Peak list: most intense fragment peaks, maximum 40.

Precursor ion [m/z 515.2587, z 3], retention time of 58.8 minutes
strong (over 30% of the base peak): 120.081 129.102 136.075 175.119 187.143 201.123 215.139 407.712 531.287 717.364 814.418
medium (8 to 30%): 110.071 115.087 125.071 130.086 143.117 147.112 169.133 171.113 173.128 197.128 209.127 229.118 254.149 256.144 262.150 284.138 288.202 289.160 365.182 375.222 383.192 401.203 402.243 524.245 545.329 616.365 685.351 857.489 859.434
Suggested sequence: AAQLC[+125.0477]GAGMAAVVEK [90%]
Chemical formula: C65H110N18O21S2
Calculated mass: 1542.7534 Da
Intensity explained: 16%
Cleavages seen: 4 of 14
Measured neutral mass: 1542.754 Da
Order taken from the database: A1-M9, A11-V12, V13-E14
Identified fragments:
a2 115.087
b2-H2O 125.071
y1-H2O 129.102
y1-NH3 130.086
y1 147.112
y3 375.222
y5 545.329
y6 616.365

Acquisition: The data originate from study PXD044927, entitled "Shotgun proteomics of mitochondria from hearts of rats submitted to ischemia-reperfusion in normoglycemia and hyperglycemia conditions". organism=Rattus norvegicus. Peptides were produced with trypsin as the protease. Acquisition instrument: Q Exactive HF.